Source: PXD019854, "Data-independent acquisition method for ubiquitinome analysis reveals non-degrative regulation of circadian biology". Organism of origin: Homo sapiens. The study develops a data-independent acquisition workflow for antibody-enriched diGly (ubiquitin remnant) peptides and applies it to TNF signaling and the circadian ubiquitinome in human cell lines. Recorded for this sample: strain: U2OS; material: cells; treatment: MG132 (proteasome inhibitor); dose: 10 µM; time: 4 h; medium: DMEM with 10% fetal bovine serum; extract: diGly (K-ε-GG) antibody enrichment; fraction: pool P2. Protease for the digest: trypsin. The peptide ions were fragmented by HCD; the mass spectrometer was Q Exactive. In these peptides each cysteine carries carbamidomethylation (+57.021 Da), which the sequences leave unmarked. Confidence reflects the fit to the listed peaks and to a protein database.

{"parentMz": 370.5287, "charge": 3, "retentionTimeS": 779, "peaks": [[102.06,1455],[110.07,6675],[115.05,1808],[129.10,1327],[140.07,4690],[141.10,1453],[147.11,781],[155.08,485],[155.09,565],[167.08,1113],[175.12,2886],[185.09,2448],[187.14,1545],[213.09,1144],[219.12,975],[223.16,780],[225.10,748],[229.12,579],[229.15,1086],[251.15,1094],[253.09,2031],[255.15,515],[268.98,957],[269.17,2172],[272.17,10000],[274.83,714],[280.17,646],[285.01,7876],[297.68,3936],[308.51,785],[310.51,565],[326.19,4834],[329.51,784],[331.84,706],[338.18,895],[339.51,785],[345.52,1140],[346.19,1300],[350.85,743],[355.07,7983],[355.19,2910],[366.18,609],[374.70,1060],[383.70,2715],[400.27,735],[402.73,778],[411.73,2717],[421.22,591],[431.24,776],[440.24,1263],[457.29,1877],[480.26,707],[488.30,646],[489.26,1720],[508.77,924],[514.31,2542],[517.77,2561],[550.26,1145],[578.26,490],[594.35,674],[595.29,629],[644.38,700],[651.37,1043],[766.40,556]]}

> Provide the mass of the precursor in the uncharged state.
1108.564 Da, which is the difference m/z − 1.00728 multiplied by 3.

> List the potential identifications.
ETLDHK(gg)PR
Reliability: 99%

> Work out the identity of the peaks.
102.06 -> a1, 110.07 -> imm(H), 175.12 -> y1, 213.09 -> b2-H2O, 255.15 -> y2-NH3, 272.17 -> y2, 326.19 -> y4++, 366.18 -> internal LDH, 374.70 -> y5-H2O++, 383.70 -> y5++, 431.24 -> y6-H2O++, 440.24 -> y6++, 514.31 -> y3, 578.26 -> b5-H2O, 651.37 -> y4, 766.40 -> y5

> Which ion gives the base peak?
It is y2 at m/z 272.17: the last 2 residues (PR), charge 1+.